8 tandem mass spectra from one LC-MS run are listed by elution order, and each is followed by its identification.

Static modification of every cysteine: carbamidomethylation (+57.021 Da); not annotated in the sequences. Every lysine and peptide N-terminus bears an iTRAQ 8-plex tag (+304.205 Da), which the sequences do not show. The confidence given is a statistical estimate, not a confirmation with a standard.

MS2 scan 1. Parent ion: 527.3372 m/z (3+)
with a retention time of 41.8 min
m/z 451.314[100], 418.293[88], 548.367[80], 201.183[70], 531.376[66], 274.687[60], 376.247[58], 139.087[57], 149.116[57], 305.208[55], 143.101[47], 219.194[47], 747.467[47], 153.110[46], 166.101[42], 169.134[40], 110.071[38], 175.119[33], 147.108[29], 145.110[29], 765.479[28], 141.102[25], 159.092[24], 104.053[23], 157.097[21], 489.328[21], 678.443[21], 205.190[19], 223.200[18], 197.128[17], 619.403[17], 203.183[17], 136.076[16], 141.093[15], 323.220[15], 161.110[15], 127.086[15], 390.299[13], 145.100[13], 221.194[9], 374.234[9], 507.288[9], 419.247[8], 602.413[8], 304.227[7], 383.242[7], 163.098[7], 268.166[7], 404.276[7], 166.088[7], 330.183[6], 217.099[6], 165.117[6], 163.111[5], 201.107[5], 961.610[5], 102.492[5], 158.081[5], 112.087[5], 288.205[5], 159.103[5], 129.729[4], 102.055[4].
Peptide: IIFSPVAPK
ID confidence: probable, 95%
Other possibilities: none in contention
Modified residues: only the fixed ones | Precursor error: -3.9 ppm | Matched intensity: 36% | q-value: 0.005
Identified fragments:
| m/z | ion |
|---|---|
| 451.314 | y1 |
| 418.293 | b1 |
| 548.367 | y2 |
| 531.376 | b2 |
| 274.687 | y2^2 |
| 305.208 | whole tag |
| 747.467 | b4-18 |
| 765.479 | b4 |
| 678.443 | b3 |
| 619.403 | y3 |
| 390.299 | a1 |

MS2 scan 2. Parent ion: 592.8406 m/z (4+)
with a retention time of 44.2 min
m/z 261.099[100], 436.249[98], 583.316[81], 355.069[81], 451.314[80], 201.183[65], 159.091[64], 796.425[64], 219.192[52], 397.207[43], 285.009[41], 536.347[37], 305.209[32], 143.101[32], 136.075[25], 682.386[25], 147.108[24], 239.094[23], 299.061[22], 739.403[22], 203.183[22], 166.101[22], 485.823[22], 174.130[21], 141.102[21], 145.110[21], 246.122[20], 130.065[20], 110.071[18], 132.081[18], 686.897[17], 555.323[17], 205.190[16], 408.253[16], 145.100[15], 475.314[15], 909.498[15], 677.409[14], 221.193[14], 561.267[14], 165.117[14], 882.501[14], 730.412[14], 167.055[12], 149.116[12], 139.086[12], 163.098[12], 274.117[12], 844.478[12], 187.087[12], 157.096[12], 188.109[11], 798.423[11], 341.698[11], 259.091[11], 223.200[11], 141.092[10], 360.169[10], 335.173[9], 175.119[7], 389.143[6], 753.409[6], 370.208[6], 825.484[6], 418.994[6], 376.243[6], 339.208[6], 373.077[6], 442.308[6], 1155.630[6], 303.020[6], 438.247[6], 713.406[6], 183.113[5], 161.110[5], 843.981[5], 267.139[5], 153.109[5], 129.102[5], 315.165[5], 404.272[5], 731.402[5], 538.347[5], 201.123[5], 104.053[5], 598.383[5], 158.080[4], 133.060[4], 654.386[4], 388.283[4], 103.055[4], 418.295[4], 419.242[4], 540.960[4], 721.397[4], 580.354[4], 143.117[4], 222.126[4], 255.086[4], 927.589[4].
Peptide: MFVGGLSWDTSKK
ID confidence: secure, 99%
Other possibilities: none in contention
Modified residues: only the fixed ones | Precursor error: -2.3 ppm | Matched intensity: 35% | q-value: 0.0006
Identified fragments:
| m/z | ion |
|---|---|
| 436.249 | b1 |
| 583.316 | b2 |
| 451.314 | y1 |
| 159.091 | imm W |
| 796.425 | b5 |
| 536.347 | y4^2 |
| 305.209 | whole tag |
| 682.386 | b3 |
| 739.403 | b4 |
| 485.823 | y3^2 |
| 686.897 | y6^2 |
| 555.323 | a2 |
| 408.253 | a1 |
| 730.412 | y7^2 |
| 389.143 | int(SWD) |
| 442.308 | y2^2 |
| 843.981 | y10^2 |
| 315.165 | int(GGLS) |
| 104.053 | imm M |
| 654.386 | a3 |
| 721.397 | b4-18 |

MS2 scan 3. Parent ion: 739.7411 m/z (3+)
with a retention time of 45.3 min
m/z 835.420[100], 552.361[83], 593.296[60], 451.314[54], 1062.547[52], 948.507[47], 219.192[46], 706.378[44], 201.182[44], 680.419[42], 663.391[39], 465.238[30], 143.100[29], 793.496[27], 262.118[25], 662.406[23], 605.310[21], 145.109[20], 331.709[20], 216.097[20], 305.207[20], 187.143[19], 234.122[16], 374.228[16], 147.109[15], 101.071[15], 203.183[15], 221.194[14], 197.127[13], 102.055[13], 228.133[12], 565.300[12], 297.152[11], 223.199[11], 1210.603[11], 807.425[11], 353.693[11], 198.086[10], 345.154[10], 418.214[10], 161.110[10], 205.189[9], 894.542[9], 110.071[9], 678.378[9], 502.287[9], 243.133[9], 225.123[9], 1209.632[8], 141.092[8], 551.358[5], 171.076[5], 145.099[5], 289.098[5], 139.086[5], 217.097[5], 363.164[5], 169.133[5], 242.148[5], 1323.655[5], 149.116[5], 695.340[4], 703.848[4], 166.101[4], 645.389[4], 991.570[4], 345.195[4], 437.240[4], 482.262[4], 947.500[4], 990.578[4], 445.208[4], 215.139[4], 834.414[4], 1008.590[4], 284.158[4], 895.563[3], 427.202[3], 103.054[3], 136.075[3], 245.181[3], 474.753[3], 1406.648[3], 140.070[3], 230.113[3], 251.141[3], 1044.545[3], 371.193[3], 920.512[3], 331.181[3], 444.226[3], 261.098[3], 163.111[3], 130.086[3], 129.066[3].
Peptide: CQLEINFNTLQTK
ID confidence: secure, 99%
Other possibilities: none in contention
Modified residues: only the fixed ones | Precursor error: -3.2 ppm | Matched intensity: 65% | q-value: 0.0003
Identified fragments:
| m/z | ion |
|---|---|
| 835.420 | b4 |
| 552.361 | y2 |
| 593.296 | b2 |
| 451.314 | y1 |
| 1062.547 | b6 |
| 948.507 | b5 |
| 706.378 | b3 |
| 680.419 | y3 |
| 663.391 | y3-17 |
| 465.238 | b1 |
| 793.496 | y4 |
| 262.118 | int(NF) |
| 662.406 | y3-18 |
| 331.709 | y3-18^2 |
| 216.097 | int(NT) |
| 305.207 | whole tag |
| 187.143 | int(TL-28) |
| 234.122 | int(NF-28) |
| 101.071 | imm Q |
| 197.127 | int(TL-18) |
| 102.055 | imm E |
| 228.133 | int(IN) |
| 565.300 | a2 |
| 807.425 | a4 |
| 198.086 | int(NT-18) |
| 345.154 | int(FNT-18) |
| 894.542 | y5 |
| 243.133 | int(LE) |
| 225.123 | int(LE-18) |
| 363.164 | int(FNT) |
| 242.148 | int(QL) |
| 1323.655 | b8 |
| 991.570 | y6-17 |
| 437.240 | a1 |
| 990.578 | y6-18 |
| 215.139 | int(TL) |
| 1008.590 | y6 |
| 230.113 | int(QT) |
| 920.512 | a5 |

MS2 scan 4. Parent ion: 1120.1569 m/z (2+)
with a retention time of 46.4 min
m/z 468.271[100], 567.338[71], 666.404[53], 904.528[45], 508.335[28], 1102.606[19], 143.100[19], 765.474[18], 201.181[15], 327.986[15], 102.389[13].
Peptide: YVVVTGITPTPLGEGK
ID confidence: probable, 90%
Other possibilities: none in contention
Modified residues: only the fixed ones | Precursor error: -4.1 ppm | Matched intensity: 80% | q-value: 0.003
Identified fragments:
| m/z | ion |
|---|---|
| 468.271 | b1 |
| 567.338 | b2 |
| 666.404 | b3 |
| 904.528 | y6 |
| 508.335 | y2 |
| 765.474 | b4 |

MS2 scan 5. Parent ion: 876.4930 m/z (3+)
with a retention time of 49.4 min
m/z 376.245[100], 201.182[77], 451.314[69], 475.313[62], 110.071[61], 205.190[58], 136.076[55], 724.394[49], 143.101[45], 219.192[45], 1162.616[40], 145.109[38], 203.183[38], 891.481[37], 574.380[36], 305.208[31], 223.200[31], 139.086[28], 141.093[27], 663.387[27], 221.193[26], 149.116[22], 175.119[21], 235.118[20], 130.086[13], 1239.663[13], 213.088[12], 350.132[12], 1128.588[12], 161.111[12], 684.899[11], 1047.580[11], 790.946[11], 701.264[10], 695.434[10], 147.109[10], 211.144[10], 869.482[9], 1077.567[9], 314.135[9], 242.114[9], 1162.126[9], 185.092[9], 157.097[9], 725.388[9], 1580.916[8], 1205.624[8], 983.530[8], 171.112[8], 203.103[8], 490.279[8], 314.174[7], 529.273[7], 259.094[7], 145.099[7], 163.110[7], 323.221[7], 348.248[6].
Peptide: AVVLMSHLGRPDGVPMPDK
ID confidence: secure, 99%
Other possibilities: none in contention
Modified residues: only the fixed ones | Precursor error: +0.9 ppm | Matched intensity: 34% | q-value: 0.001
Identified fragments:
| m/z | ion |
|---|---|
| 376.245 | b1 |
| 451.314 | y1 |
| 475.313 | b2 |
| 110.071 | imm H |
| 891.481 | y5 |
| 574.380 | b3 |
| 305.208 | whole tag |
| 663.387 | y3 |
| 684.899 | b10^2 |
| 1047.580 | y7 |
| 790.946 | b12^2 |
| 348.248 | a1 |

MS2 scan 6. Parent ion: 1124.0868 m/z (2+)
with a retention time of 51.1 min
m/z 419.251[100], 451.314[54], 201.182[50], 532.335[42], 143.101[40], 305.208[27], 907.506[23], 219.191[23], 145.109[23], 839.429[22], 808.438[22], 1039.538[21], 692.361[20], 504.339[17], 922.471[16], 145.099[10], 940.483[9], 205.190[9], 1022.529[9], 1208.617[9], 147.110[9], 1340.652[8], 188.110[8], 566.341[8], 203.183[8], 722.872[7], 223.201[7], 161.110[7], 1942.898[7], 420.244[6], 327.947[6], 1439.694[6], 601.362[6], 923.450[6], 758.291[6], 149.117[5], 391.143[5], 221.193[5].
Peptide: NICFTVWDVGGQDK
ID confidence: secure, 99%
Other possibilities: none in contention
Modified residues: only the fixed ones | Precursor error: -1.1 ppm | Matched intensity: 62% | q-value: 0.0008
Identified fragments:
| m/z | ion |
|---|---|
| 419.251 | b1 |
| 451.314 | y1 |
| 532.335 | b2 |
| 305.208 | whole tag |
| 907.506 | y6 |
| 839.429 | b4 |
| 808.438 | y5 |
| 1039.538 | b6 |
| 692.361 | b3 |
| 504.339 | a2 |
| 922.471 | b5-18 |
| 940.483 | b5 |
| 1022.529 | y7 |
| 1208.617 | y8 |
| 1340.652 | b8 |
| 566.341 | y2 |
| 923.450 | b5-17 |

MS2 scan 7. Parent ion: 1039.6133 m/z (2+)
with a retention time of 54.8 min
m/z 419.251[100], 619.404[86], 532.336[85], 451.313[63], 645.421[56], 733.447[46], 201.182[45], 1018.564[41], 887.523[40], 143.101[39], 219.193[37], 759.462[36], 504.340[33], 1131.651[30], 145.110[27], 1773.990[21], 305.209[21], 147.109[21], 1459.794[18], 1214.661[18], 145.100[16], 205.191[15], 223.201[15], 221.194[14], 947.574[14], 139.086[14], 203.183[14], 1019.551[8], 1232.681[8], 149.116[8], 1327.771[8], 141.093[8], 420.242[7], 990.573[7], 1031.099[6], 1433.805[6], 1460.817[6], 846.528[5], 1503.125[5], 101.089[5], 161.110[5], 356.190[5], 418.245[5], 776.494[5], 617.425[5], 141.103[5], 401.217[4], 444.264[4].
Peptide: NLINQMLTINPAK
ID confidence: secure, 99%
Other possibilities: none in contention
Modified residues: only the fixed ones | Precursor error: -2.8 ppm | Matched intensity: 67% | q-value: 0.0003
Identified fragments:
| m/z | ion |
|---|---|
| 419.251 | b1 |
| 619.404 | y3 |
| 532.336 | b2 |
| 451.313 | y1 |
| 645.421 | b3 |
| 733.447 | y4 |
| 1018.564 | b6 |
| 887.523 | b5 |
| 759.462 | b4 |
| 504.340 | a2 |
| 1131.651 | b7 |
| 305.209 | whole tag |
| 1459.794 | b10 |
| 1214.661 | b8-18 |
| 947.574 | y6 |
| 1232.681 | b8 |
| 1327.771 | b9-18 |
| 1031.099 | parent-17^2 |
| 1433.805 | y10 |
| 846.528 | y5 |
| 356.190 | int(INQ) |
| 617.425 | a3 |

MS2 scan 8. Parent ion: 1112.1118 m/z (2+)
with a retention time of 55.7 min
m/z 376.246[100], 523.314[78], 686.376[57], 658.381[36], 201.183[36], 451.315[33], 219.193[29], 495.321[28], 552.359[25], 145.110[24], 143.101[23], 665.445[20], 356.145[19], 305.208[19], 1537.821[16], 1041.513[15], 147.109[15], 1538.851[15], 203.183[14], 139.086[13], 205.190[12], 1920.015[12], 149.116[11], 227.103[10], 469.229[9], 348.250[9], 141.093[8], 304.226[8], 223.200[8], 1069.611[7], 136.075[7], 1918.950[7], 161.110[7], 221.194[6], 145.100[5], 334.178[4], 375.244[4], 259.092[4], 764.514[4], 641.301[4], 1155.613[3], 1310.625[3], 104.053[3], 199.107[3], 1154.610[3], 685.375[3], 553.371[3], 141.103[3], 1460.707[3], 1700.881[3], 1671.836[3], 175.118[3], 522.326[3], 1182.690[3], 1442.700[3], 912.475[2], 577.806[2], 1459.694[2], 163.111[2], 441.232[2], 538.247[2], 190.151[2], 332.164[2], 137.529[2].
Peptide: AFYPEEISSMVLTK
ID confidence: secure, 99%
Other possibilities: none in contention
Modified residues: only the fixed ones | Precursor error: -1.2 ppm | Matched intensity: 61% | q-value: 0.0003
Identified fragments:
| m/z | ion |
|---|---|
| 376.246 | b1 |
| 523.314 | b2 |
| 686.376 | b3 |
| 658.381 | a3 |
| 451.315 | y1 |
| 495.321 | a2 |
| 552.359 | y2 |
| 665.445 | y3 |
| 305.208 | whole tag |
| 1537.821 | y11 |
| 1041.513 | b6 |
| 227.103 | int(PE) |
| 348.250 | a1 |
| 1069.611 | y7 |
| 136.075 | imm Y |
| 259.092 | int(EE) |
| 764.514 | y4 |
| 1155.613 | b7 iso1 |
| 1310.625 | b9-18 |
| 104.053 | imm M |
| 199.107 | int(PE-28) |
| 1154.610 | b7 |
| 1460.707 | b10 iso1 |
| 1700.881 | y12 |
| 1671.836 | b12 |
| 1182.690 | y8 |
| 912.475 | b5 |
| 1459.694 | b10 |

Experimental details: Cleaved with trypsin. Recorded on Q Exactive.